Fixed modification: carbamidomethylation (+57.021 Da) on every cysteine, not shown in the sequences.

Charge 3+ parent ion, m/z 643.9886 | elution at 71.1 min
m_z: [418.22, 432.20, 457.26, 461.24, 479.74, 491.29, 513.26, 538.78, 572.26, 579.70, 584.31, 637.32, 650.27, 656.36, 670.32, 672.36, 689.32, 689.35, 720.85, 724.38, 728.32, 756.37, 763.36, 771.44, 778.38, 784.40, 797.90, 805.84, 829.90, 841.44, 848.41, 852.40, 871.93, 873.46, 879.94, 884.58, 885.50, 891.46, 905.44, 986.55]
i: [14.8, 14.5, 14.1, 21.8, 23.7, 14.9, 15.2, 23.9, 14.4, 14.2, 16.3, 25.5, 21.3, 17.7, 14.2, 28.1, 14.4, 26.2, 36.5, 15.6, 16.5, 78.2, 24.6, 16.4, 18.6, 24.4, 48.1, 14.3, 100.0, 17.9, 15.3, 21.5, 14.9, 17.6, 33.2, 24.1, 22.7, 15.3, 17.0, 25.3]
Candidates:
1) ATVFATDAILAALM[Oxidation]CAPR plus a sodium ion in place of a proton (+21.982 Da), site not determined	0.40
Measured neutral mass: 1928.944 Da
Labelled peaks:
y5: 650.27
y6: 763.36
y8: 905.44
y12^2: 670.32
y13^2: 720.85
y14^2: 756.37
y15^2: 829.90
b7: 728.32
y8-CH4SO: 841.44
y15-CH4SO^2: 797.90

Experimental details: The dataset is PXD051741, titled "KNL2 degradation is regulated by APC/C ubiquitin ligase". The biological material was derived from Arabidopsis thaliana. Conditions of this sample: extract: IgG bead affinity purification, in-gel tryptic digest. The proteins underwent trypsin digestion. Spectra were acquired on maXis.